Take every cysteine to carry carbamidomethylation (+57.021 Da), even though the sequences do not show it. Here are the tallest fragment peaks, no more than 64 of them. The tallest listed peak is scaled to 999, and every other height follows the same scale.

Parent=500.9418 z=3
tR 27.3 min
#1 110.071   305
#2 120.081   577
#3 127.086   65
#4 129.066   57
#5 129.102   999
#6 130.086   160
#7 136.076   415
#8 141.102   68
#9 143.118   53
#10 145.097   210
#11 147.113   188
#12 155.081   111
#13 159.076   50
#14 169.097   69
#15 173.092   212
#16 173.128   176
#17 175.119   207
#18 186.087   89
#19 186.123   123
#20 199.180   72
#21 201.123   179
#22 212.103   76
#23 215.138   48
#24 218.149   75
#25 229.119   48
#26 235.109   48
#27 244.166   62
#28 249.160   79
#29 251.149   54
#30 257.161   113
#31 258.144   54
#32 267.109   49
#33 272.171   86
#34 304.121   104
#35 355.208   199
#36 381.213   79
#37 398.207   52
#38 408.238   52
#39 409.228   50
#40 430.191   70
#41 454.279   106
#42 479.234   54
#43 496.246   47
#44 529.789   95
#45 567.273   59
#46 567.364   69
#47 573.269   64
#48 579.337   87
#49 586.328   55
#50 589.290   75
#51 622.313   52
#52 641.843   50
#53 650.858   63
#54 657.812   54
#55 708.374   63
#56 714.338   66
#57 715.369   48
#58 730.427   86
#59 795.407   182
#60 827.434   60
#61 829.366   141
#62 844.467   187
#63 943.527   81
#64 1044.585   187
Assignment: ATGAGVTVNYLVHAK (confidence 0.99)
Elemental formula: C67H109N19O20
Mass error: -4.0 ppm
Explained intensity: 52%
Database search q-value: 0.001
Observed mass: 1499.804 Da
Stretches of unproven order: A1-T2, G3-V6
Fragment ions: 110.071: imm H, 129.102: y1-H2O, 130.086: y1-NH3, 136.076: imm Y, 145.097: a2, 147.113: y1, 155.081: b2-H2O, 173.092: b2, 186.087: int(GAG), 201.123: y2-NH3, 212.103: b3-H2O, 218.149: y2, 258.144: int(GVT), 355.208: y3, 454.279: y4, 567.364: y5, 730.427: y6, 827.434: y7-NH3, 844.467: y7, 943.527: y8, 1044.585: y9
Likely co-fragmented peptide: QADLYISEGLHPR, 3+, precursor 500.26. Ions: 175.119: y1, 272.171: y2, 409.228: y3, 579.337: y5, 708.374: y6, 795.407: y7

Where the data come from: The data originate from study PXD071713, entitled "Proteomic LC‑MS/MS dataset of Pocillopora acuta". This one is from Pocillopora acuta. Experimental condition: material: whole larvae (pool of 10); time: stage 4 settler. Digest: trypsin. Instrument = Q Exactive HF; fragmentation = HCD.